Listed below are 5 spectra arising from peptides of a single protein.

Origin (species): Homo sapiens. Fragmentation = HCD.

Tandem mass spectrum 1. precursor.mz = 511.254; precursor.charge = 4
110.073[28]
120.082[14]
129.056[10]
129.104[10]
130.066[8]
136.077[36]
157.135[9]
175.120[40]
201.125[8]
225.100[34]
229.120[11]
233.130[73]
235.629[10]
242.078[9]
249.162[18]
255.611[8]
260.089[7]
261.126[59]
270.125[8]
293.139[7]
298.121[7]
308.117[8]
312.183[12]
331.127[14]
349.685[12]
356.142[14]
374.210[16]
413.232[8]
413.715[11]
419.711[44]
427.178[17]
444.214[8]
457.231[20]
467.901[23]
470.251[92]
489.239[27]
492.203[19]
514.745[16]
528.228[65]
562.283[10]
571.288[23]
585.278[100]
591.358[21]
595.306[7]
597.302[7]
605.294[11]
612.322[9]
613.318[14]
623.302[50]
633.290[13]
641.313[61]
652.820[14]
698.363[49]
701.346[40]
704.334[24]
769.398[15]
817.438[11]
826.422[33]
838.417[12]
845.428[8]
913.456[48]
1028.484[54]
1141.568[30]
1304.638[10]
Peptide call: HSMATLPYLDSGALDGTHR
Estimated probability: 0.99
Other possibilities: none found
Fragment assignments:
110.073[28] immonium H
120.082[14] n/a
129.056[10] n/a
129.104[10] n/a
130.066[8] n/a
136.077[36] immonium Y
157.135[9] n/a
175.120[40] y1
201.125[8] internal LD-CO
225.100[34] b2
229.120[11] internal LD
233.130[73] internal PY-CO
235.629[10] y4++
242.078[9] internal DSG-H2O
249.162[18] n/a
255.611[8] b5-H2O++
260.089[7] internal DSG
261.126[59] internal PY
270.125[8] n/a
293.139[7] y5++
298.121[7] n/a
308.117[8] n/a
312.183[12] y2
331.127[14] internal DSGA
349.685[12] y6++
356.142[14] b3
374.210[16] internal LPY
413.232[8] y3
413.715[11] y8++
419.711[44] n/a
427.178[17] b4
444.214[8] n/a
457.231[20] y9++
467.901[23] y13+++
470.251[92] y4
489.239[27] internal PYLD
492.203[19] n/a
514.745[16] y10++
528.228[65] b5
562.283[10] y11-H2O++
571.288[23] y11++
585.278[100] y5
591.358[21] n/a
595.306[7] n/a
597.302[7] n/a
605.294[11] n/a
612.322[9] n/a
613.318[14] a6
623.302[50] b18+++
633.290[13] internal PYLDSG
641.313[61] b6
652.820[14] y12++
698.363[49] y6
701.346[40] y13++
704.334[24] n/a
769.398[15] y7
817.438[11] n/a
826.422[33] y8
838.417[12] n/a
845.428[8] n/a
913.456[48] y9
1028.484[54] y10
1141.568[30] y11
1304.638[10] y12

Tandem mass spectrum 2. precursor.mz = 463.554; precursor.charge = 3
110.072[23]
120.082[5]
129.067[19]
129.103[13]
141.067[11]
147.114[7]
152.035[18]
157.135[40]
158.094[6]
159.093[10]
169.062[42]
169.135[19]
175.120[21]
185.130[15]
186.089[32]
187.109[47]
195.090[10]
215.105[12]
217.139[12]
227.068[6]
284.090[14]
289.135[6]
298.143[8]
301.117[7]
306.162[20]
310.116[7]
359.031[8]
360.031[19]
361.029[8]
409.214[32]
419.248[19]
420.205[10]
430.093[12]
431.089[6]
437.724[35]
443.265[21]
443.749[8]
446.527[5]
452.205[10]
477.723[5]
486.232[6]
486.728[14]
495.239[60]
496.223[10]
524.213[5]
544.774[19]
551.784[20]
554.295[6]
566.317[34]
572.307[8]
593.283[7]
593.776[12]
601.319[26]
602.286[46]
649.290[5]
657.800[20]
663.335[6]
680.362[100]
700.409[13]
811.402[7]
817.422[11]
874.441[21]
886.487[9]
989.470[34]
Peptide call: GQDVDGHNFIMR
Estimated probability: 0.99
Other possibilities: none found
Fragment assignments:
110.072[23] immonium H
120.082[5] immonium F
129.067[19] n/a
129.103[13] n/a
141.067[11] n/a
147.114[7] n/a
152.035[18] n/a
157.135[40] n/a
158.094[6] a2
159.093[10] n/a
169.062[42] b2-NH3
169.135[19] n/a
175.120[21] y1
185.130[15] n/a
186.089[32] b2
187.109[47] internal DV-CO
195.090[10] internal GH
215.105[12] internal DV
217.139[12] n/a
227.068[6] n/a
284.090[14] b3-NH3
289.135[6] y2-NH3
298.143[8] n/a
301.117[7] b3
306.162[20] y2
310.116[7] internal DGH
359.031[8] n/a
360.031[19] n/a
361.029[8] n/a
409.214[32] y6++
419.248[19] y3
420.205[10] n/a
430.093[12] n/a
431.089[6] n/a
437.724[35] y7++
443.265[21] n/a
443.749[8] n/a
446.527[5] n/a
452.205[10] n/a
477.723[5] n/a
486.232[6] y8-H2O++
486.728[14] y8-NH3++
495.239[60] y8++
496.223[10] n/a
524.213[5] n/a
544.774[19] y9++
551.784[20] n/a
554.295[6] n/a
566.317[34] y4
572.307[8] n/a
593.283[7] y10-H2O++
593.776[12] y10-NH3++
601.319[26] n/a
602.286[46] y10++
649.290[5] n/a
657.800[20] y11-NH3++
663.335[6] y5-NH3
680.362[100] y5
700.409[13] n/a
811.402[7] n/a
817.422[11] y6
874.441[21] y7
886.487[9] n/a
989.470[34] y8

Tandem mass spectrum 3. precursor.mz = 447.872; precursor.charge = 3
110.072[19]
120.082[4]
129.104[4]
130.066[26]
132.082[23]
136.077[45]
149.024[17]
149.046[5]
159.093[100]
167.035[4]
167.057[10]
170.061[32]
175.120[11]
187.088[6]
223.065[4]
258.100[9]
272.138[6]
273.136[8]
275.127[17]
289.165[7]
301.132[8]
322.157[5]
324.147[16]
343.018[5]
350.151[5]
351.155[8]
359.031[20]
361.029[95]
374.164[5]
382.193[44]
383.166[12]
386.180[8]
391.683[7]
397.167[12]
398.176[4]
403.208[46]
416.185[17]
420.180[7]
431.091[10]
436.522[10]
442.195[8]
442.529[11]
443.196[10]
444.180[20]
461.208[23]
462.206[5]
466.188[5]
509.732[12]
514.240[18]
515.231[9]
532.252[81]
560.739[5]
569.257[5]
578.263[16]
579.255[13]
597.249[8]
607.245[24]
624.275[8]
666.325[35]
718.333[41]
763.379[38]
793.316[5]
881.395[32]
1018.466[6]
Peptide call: WHHYWENNR
Estimated probability: 0.99
Other possibilities: none found
Fragment assignments:
110.072[19] immonium H
120.082[4] n/a
129.104[4] n/a
130.066[26] n/a
132.082[23] n/a
136.077[45] immonium Y
149.024[17] n/a
149.046[5] n/a
159.093[100] immonium W
167.035[4] n/a
167.057[10] n/a
170.061[32] n/a
175.120[11] y1
187.088[6] n/a
223.065[4] n/a
258.100[9] n/a
272.138[6] y2-NH3
273.136[8] internal HY-CO
275.127[17] internal HH
289.165[7] y2
301.132[8] internal HY
322.157[5] internal YW-CO
324.147[16] b2
343.018[5] n/a
350.151[5] internal YW
351.155[8] y5-NH3++
359.031[20] n/a
361.029[95] n/a
374.164[5] n/a
382.193[44] n/a
383.166[12] n/a
386.180[8] y3-NH3
391.683[7] n/a
397.167[12] n/a
398.176[4] n/a
403.208[46] y3
416.185[17] n/a
420.180[7] n/a
431.091[10] n/a
436.522[10] n/a
442.195[8] parent-NH3+++
442.529[11] parent-NH3+++ isotope
443.196[10] b3-H2O
444.180[20] n/a
461.208[23] b3
462.206[5] n/a
466.188[5] n/a
509.732[12] y7++
514.240[18] y4-H2O
515.231[9] n/a
532.252[81] y4
560.739[5] n/a
569.257[5] y8-H2O++
578.263[16] y8++
579.255[13] n/a
597.249[8] n/a
607.245[24] n/a
624.275[8] b4
666.325[35] n/a
718.333[41] y5
763.379[38] n/a
793.316[5] n/a
881.395[32] y6
1018.466[6] y7

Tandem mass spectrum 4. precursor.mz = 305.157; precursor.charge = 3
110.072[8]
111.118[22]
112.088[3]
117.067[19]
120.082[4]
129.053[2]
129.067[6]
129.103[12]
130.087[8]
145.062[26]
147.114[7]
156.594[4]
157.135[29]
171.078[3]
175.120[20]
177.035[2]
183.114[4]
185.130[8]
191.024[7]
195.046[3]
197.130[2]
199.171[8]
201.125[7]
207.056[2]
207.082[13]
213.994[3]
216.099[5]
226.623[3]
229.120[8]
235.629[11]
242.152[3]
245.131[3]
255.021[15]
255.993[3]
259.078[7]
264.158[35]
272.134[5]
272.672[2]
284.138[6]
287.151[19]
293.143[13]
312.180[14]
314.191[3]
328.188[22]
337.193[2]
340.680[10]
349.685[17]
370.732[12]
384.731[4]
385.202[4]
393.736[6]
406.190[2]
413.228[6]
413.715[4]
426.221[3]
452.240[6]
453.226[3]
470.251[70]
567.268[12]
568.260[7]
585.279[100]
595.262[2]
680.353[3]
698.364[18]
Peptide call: SGALDGTHR
Estimated probability: 0.99
Other possibilities: none found
Fragment assignments:
110.072[8] immonium H
111.118[22] n/a
112.088[3] immonium R-NH3
117.067[19] a2
120.082[4] n/a
129.053[2] n/a
129.067[6] internal GA
129.103[12] n/a
130.087[8] n/a
145.062[26] b2
147.114[7] n/a
156.594[4] y2++
157.135[29] internal AL-CO
171.078[3] n/a
175.120[20] y1
177.035[2] n/a
183.114[4] n/a
185.130[8] internal AL
191.024[7] n/a
195.046[3] n/a
197.130[2] n/a
199.171[8] n/a
201.125[7] internal LD-CO
207.056[2] n/a
207.082[13] n/a
213.994[3] n/a
216.099[5] b3
226.623[3] y4-H2O++
229.120[8] internal LD
235.629[11] y4++
242.152[3] internal GAL
245.131[3] n/a
255.021[15] n/a
255.993[3] n/a
259.078[7] n/a
264.158[35] n/a
272.134[5] n/a
272.672[2] n/a
284.138[6] y5-H2O++
287.151[19] n/a
293.143[13] y5++
312.180[14] y2
314.191[3] n/a
328.188[22] n/a
337.193[2] n/a
340.680[10] y6-H2O++
349.685[17] y6++
370.732[12] n/a
384.731[4] n/a
385.202[4] y7++
393.736[6] n/a
406.190[2] n/a
413.228[6] y3
413.715[4] y8++
426.221[3] n/a
452.240[6] y4-H2O
453.226[3] y4-NH3
470.251[70] y4
567.268[12] y5-H2O
568.260[7] n/a
585.279[100] y5
595.262[2] n/a
680.353[3] y6-H2O
698.364[18] y6

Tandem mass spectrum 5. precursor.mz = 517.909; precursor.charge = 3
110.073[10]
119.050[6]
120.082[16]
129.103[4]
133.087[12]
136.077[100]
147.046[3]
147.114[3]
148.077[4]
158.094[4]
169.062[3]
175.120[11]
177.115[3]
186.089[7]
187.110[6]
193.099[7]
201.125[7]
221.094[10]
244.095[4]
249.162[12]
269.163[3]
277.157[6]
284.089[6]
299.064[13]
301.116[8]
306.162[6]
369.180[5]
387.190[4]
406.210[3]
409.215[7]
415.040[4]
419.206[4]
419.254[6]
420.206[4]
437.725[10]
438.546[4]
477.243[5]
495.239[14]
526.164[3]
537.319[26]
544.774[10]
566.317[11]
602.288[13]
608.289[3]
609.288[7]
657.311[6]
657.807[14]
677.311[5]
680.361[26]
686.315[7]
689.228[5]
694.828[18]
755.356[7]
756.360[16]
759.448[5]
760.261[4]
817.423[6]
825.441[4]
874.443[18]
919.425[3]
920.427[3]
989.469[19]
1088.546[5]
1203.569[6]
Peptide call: YGQDVDGHNFIMR
Estimated probability: 0.99
Other possibilities: none found
Fragment assignments:
110.073[10] immonium H
119.050[6] n/a
120.082[16] immonium F
129.103[4] n/a
133.087[12] n/a
136.077[100] immonium Y
147.046[3] n/a
147.114[3] n/a
148.077[4] n/a
158.094[4] y1-NH3
169.062[3] n/a
175.120[11] y1
177.115[3] n/a
186.089[7] internal GQ
187.110[6] n/a
193.099[7] a2
201.125[7] n/a
221.094[10] b2
244.095[4] internal QD
249.162[12] n/a
269.163[3] n/a
277.157[6] n/a
284.089[6] n/a
299.064[13] n/a
301.116[8] internal GQD
306.162[6] y2
369.180[5] n/a
387.190[4] n/a
406.210[3] n/a
409.215[7] y6++
415.040[4] n/a
419.206[4] n/a
419.254[6] n/a
420.206[4] n/a
437.725[10] y7++
438.546[4] n/a
477.243[5] n/a
495.239[14] y8++
526.164[3] n/a
537.319[26] n/a
544.774[10] y9++
566.317[11] y4
602.288[13] y10++
608.289[3] n/a
609.288[7] n/a
657.311[6] y11-H2O++
657.807[14] y11-NH3++
677.311[5] n/a
680.361[26] y5
686.315[7] y12-NH3++
689.228[5] n/a
694.828[18] y12++
755.356[7] n/a
756.360[16] n/a
759.448[5] n/a
760.261[4] n/a
817.423[6] y6
825.441[4] n/a
874.443[18] y7
919.425[3] n/a
920.427[3] n/a
989.469[19] y8
1088.546[5] y9
1203.569[6] y10

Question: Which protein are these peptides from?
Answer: CMP-N-acetylneuraminate-beta-galactosamide-alpha-2,3-sialyltransferase 2 (ST3GAL2, Q16842).

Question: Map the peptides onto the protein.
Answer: HSMATLPYLDSGALDGTHR (29-47), SGALDGTHR (39-47), YGQDVDGHNFIMR (166-178), GQDVDGHNFIMR (167-178), WHHYWENNR (307-315).

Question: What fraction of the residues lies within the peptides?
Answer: Coverage: 41 of 350 residues, 12%.